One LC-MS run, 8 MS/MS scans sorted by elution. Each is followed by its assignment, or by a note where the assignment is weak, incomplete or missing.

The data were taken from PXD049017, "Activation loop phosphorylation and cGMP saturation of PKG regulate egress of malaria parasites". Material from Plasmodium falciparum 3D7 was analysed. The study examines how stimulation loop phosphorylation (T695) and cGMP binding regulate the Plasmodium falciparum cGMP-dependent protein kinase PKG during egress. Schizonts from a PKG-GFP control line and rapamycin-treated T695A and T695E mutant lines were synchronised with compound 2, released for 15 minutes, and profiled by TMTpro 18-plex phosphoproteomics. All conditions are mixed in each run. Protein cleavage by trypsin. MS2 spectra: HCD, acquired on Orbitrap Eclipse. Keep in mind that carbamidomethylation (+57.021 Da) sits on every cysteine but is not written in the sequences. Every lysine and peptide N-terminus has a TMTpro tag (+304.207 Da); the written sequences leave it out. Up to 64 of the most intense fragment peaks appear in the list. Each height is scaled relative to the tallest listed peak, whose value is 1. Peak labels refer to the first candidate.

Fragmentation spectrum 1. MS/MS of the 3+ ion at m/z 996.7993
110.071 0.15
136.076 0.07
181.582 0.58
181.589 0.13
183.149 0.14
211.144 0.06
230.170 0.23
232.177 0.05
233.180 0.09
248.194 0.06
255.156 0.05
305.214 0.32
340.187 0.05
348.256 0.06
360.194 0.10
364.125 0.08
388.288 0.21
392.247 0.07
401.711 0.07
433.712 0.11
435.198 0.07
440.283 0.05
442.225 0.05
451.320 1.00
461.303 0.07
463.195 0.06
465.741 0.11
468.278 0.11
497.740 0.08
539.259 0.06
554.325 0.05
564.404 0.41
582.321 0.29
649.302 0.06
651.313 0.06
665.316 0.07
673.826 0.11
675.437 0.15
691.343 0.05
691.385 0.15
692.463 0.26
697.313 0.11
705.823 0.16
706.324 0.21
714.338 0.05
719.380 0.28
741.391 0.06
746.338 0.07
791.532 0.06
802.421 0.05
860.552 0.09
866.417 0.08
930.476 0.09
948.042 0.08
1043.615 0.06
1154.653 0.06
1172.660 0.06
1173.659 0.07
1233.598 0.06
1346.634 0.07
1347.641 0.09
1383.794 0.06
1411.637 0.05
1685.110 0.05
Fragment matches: 451.320 y1 | 564.404 y2 | 692.463 y3 | 791.532 y4 | 468.278 b1 | 582.321 b2 | 719.380 b3 | 360.194 b3++ | 866.417 b4 | 433.712 b4++ | 497.740 b5++ | 705.823 b9++ | 675.437 y3-NH3 | 860.552 y5-H3PO4 | 802.421 b4-CH4SO | 930.476 b5-CH4SO | 539.259 b6-H2O++ | 1346.634 b9-CH4SO | 697.313 b9-NH3++ | 440.283 a1 | 554.325 a2 | 691.385 a3 | 183.149 int PI-CO | 211.144 int PI | 340.187 int PIE | 110.071 immonium H | 136.076 immonium Y | 305.214 cleaved tag | 706.324 b9++ iso1 | 1347.641 b9-CH4SO iso1
Matches:
#1 YNHM[+15.9949]QTSNNPIES[+79.9663]NS[+79.9663]VQIK [90%]

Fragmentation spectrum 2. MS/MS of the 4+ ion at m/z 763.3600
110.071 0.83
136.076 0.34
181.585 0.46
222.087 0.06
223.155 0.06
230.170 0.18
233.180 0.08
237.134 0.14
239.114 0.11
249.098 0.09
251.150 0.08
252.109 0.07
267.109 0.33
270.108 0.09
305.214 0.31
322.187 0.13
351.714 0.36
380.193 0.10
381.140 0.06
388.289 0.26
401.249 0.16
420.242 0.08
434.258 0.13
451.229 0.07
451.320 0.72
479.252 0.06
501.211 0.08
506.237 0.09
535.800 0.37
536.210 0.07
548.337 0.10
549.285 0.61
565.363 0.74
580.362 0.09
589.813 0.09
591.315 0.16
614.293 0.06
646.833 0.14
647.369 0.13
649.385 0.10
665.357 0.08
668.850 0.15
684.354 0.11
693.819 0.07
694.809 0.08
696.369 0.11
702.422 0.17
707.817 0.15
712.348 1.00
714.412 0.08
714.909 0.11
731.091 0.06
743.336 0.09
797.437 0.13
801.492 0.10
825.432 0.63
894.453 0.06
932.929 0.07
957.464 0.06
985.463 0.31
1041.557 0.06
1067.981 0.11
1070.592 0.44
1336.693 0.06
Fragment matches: 451.320 y1 | 565.363 y2 | 702.422 y3 | 351.714 y3++ | 801.492 y4 | 401.249 y4++ | 1070.592 y7 | 535.800 y7++ | 1336.693 y9 | 668.850 y9++ | 434.258 b1 | 549.285 b2 | 712.348 b3 | 825.432 b4 | 985.463 b5 | 548.337 y2-NH3 | 591.315 y8-H2O++ | 684.354 a3 | 797.437 a4 | 957.464 a5 | 223.155 int LH-CO | 237.134 int VH | 239.114 int HE-CO | 249.098 int HE-H2O | 251.150 int LH | 252.109 int HN | 267.109 int HE | 270.108 int PGD | 322.187 int ALH | 380.193 int LHE | 451.229 int ALHE | 506.237 int PGDVH | 110.071 immonium H | 136.076 immonium Y | 305.214 cleaved tag
Matches:
#1 EDYICTS[+79.9663]NYALHEPGDVHNK [65%]
#2 EDYICT[+79.9663]SNYALHEPGDVHNK [15%]
#3 EDYICTSNY[+79.9663]ALHEPGDVHNK [15%]

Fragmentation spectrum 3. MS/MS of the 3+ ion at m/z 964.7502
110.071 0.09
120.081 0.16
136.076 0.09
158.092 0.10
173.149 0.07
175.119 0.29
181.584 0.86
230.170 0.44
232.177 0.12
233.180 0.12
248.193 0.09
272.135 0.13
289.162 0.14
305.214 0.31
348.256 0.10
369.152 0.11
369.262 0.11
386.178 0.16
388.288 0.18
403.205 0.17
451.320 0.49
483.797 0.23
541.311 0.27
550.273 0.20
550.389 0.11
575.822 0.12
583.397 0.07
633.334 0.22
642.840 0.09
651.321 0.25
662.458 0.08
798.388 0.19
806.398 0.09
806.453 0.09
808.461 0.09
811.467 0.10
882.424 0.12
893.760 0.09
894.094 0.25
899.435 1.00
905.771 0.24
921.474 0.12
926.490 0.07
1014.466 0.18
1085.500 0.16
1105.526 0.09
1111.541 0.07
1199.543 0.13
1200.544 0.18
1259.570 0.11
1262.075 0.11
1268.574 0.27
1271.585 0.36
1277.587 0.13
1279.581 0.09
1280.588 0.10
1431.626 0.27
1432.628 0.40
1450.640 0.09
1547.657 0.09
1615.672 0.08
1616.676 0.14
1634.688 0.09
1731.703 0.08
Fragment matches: 175.119 y1 | 289.162 y2 | 403.205 y3 | 550.273 y4 | 651.321 y5 | 798.388 y6 | 899.435 y7 | 1014.466 y8 | 1085.500 y9 | 1199.543 y10 | 369.262 b1++ | 483.797 b3++ | 541.311 b4++ | 158.092 y1-NH3 | 272.135 y2-NH3 | 386.178 y3-NH3 | 1268.574 y11-H3PO4 | 1431.626 y12-H3PO4 | 575.822 b5-H3PO4++ | 633.334 b6-H3PO4++ | 120.081 immonium F | 136.076 immonium Y | 305.214 cleaved tag | 1200.544 y10 iso1 | 1432.628 y12-H3PO4 iso1
Matches:
#1 KNDDS[+79.9663]DYS[+79.9663]NADTFTFNNR [99%]

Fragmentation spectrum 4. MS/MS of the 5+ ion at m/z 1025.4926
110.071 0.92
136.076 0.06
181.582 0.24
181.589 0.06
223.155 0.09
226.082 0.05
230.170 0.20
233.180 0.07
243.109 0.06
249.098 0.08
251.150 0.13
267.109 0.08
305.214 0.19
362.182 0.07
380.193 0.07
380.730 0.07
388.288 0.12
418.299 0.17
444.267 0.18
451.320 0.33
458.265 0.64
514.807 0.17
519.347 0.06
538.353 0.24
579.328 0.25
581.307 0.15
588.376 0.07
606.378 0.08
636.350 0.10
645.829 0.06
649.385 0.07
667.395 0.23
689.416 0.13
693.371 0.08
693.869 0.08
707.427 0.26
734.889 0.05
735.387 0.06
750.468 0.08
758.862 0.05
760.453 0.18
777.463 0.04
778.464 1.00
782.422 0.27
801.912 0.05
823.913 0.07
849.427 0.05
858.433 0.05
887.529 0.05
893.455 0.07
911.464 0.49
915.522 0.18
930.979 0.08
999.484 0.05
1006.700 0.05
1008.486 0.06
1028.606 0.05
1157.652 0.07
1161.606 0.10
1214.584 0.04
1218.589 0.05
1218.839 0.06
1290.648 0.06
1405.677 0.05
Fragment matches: 451.320 y1 | 538.353 y2 | 667.395 y3 | 782.422 y4 | 911.464 y5 | 1161.606 y7 | 581.307 y7++ | 1290.648 y8 | 645.829 y8++ | 1405.677 y9 | 823.913 y11++ | 930.979 y13++ | 418.299 b1 | 519.347 b2 | 606.378 b3 | 707.427 b4 | 778.464 b5 | 915.522 b6 | 458.265 b6++ | 1028.606 b7 | 514.807 b7++ | 1157.652 b8 | 579.328 b8++ | 636.350 b9++ | 693.371 b10++ | 649.385 y3-H2O | 893.455 y5-H2O | 758.862 y10-NH3++ | 689.416 b4-H2O | 760.453 b5-H2O | 734.889 b11-H3PO4++ | 750.468 a5 | 887.529 a6 | 223.155 int HL-CO | 243.109 int NQ | 249.098 int EH-H2O | 251.150 int HL | 267.109 int EH | 362.182 int HLE-H2O | 380.193 int HLE | 110.071 immonium H | 136.076 immonium Y | 305.214 cleaved tag | 693.869 b10++ iso1 | 735.387 b11-H3PO4++ iso1
Matches:
#1 ITSTAHLENNT[+79.9663]NNQGNGKDEYASDTLLQDEHLEDESK [70%]
#2 ITSTAHLENNTNNQGNGKDEYAS[+79.9663]DTLLQDEHLEDESK [20%]
#3 ITSTAHLENNTNNQGNGKDEY[+79.9663]ASDTLLQDEHLEDESK [5%]

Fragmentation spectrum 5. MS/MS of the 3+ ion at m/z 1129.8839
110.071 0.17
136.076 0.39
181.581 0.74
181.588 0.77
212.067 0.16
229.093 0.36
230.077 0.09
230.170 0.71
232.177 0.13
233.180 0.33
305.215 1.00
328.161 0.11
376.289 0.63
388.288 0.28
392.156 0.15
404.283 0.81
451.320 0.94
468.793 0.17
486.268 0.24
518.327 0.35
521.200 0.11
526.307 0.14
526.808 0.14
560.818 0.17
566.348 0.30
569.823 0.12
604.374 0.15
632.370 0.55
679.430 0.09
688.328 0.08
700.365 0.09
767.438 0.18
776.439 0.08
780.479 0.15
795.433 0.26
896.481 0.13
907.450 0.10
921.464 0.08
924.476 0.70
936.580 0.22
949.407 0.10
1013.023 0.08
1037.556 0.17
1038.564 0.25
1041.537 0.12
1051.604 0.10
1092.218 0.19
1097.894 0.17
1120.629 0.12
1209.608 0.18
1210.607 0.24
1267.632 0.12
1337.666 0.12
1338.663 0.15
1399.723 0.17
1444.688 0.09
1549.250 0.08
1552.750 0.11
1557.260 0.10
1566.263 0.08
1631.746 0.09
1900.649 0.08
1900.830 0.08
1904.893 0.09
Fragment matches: 451.320 y1 | 566.348 y2 | 679.430 y3 | 780.479 y4 | 936.580 y5 | 468.793 y5++ | 1051.604 y6 | 526.307 y6++ | 404.283 b1 | 518.327 b2 | 632.370 b3 | 795.433 b4 | 924.476 b5 | 1037.556 b6 | 1209.608 b8 | 1337.666 b10 | 1120.629 y7-H3PO4 | 560.818 y7-H3PO4++ | 907.450 b5-NH3 | 376.289 a1 | 604.374 a3 | 767.438 a4 | 896.481 a5 | 229.093 int NN | 230.077 int GDG | 328.161 int NNV | 392.156 int NNY | 486.268 int DRTI | 521.200 int NNYE | 136.076 immonium Y | 305.215 cleaved tag | 526.808 y6++ iso1 | 1210.607 b8 iso1 | 1338.663 b10 iso1
Matches:
#1 VNNYEIGDGAINNNVYDS[+79.9663]DRTIDK [98%]

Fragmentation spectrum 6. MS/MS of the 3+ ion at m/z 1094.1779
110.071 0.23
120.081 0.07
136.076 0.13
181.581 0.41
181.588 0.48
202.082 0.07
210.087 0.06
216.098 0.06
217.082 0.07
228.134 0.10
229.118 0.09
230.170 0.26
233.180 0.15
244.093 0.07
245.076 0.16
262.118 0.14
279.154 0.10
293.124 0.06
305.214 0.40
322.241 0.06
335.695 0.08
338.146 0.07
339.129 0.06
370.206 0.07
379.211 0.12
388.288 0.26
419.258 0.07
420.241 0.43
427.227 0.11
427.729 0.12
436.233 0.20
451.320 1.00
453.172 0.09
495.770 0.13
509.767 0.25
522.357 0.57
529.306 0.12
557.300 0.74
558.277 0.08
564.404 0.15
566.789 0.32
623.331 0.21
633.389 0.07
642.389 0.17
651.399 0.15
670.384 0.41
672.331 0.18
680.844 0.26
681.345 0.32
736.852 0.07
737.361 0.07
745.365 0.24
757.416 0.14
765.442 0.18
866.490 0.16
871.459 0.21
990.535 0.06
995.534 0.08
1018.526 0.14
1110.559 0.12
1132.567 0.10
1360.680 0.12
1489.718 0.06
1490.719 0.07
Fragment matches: 451.320 y1 | 522.357 y2 | 651.399 y3 | 765.442 y4 | 866.490 y5 | 995.534 y6 | 1110.559 y7 | 420.241 b1 | 557.300 b2 | 279.154 b2++ | 670.384 b3 | 335.695 b3++ | 757.416 b4 | 379.211 b4++ | 871.459 b5 | 436.233 b5++ | 1018.526 b6 | 509.767 b6++ | 1132.567 b7 | 566.789 b7++ | 623.331 b8++ | 1360.680 b9 | 680.844 b9++ | 1489.718 b10 | 745.365 b10++ | 633.389 y3-H2O | 370.206 b4-H2O++ | 427.227 b5-H2O++ | 558.277 b7-NH3++ | 672.331 b9-NH3++ | 736.852 b10-NH3++ | 529.306 a2 | 642.389 a3 | 990.535 a6 | 202.082 int SN | 216.098 int TN | 217.082 int ES | 228.134 int NL | 229.118 int LD | 244.093 int QD | 245.076 int DE | 262.118 int NF | 110.071 immonium H | 120.081 immonium F | 305.214 cleaved tag | 681.345 b9++ iso1 | 737.361 b10-NH3++ iso1 | 1490.719 b10 iso1
Matches:
#1 DHISNFNLDEVESS[+79.9663]AQDETNEAK [50%]
#2 DHISNFNLDEVES[+79.9663]SAQDETNEAK [50%]

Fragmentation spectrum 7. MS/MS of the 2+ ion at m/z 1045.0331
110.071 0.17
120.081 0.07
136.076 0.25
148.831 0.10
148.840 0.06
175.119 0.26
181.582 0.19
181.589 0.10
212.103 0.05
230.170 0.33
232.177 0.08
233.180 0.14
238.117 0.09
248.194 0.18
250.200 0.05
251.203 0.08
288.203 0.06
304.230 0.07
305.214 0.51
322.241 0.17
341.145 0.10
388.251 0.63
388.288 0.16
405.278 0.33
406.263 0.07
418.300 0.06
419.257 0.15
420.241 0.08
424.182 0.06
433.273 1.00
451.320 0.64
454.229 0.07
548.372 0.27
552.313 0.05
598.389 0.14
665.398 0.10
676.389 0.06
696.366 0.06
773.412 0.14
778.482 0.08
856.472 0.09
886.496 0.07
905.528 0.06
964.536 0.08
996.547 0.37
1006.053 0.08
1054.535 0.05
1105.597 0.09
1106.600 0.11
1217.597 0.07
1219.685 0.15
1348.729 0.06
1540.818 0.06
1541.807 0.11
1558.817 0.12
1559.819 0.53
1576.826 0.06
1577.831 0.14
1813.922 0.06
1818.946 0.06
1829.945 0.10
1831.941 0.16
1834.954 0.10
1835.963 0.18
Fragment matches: 175.119 y1 | 288.203 y2 | 552.313 y4 | 665.398 y5 | 778.482 y6 | 433.273 b1 | 773.412 b4 | 886.496 b5 | 1105.597 y10-H3PO4 | 1558.817 y14-H3PO4 | 405.278 a1 | 341.145 int PNE | 454.229 int PNEI | 136.076 immonium Y | 305.214 cleaved tag | 1106.600 y10-H3PO4 iso1
Matches:
#1 QPNEIS[+79.9663]NGSILYTLR [65%]
#2 QPNEISNGS[+79.9663]ILYTLR [30%]

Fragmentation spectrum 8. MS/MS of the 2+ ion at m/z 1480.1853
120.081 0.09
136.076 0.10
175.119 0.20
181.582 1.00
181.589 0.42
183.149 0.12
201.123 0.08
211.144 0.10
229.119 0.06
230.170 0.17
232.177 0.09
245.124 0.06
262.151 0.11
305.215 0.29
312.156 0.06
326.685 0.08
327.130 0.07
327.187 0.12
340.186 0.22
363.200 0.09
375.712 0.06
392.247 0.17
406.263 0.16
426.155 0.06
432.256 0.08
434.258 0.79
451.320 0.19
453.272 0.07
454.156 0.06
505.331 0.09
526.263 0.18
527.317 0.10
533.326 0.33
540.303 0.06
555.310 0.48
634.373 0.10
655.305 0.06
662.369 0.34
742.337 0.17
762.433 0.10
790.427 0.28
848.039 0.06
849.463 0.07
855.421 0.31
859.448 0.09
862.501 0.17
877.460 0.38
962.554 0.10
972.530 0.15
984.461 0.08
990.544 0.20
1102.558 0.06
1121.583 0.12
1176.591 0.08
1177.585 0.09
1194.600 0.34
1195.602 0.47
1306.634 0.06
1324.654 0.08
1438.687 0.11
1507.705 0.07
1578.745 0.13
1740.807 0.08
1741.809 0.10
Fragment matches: 175.119 y1 | 262.151 y2 | 363.200 y3 | 526.263 y4 | 655.305 y5 | 742.337 y6 | 855.421 y7 | 984.461 y8 | 1194.600 y10 | 434.258 b1 | 533.326 b2 | 662.369 b3 | 790.427 b4 | 877.460 b5 | 990.544 b6 | 1121.583 b7 | 245.124 y2-NH3 | 1176.591 y10-H2O | 1177.585 y10-NH3 | 1740.807 y15-H3PO4 | 859.448 b5-H2O | 972.530 b6-H2O | 406.263 a1 | 505.331 a2 | 634.373 a3 | 762.433 a4 | 849.463 a5 | 962.554 a6 | 183.149 int PL-CO | 201.123 int SL | 211.144 int PL | 229.119 int VE | 340.186 int EPL | 453.272 int PLEL | 540.303 int PLELS | 136.076 immonium Y | 305.215 cleaved tag | 1195.602 y10 iso1 | 1741.809 y15-H3PO4 iso1
Matches:
#1 EVEQSLMYAS[+79.9663]NEPLELSEYTSR [95%]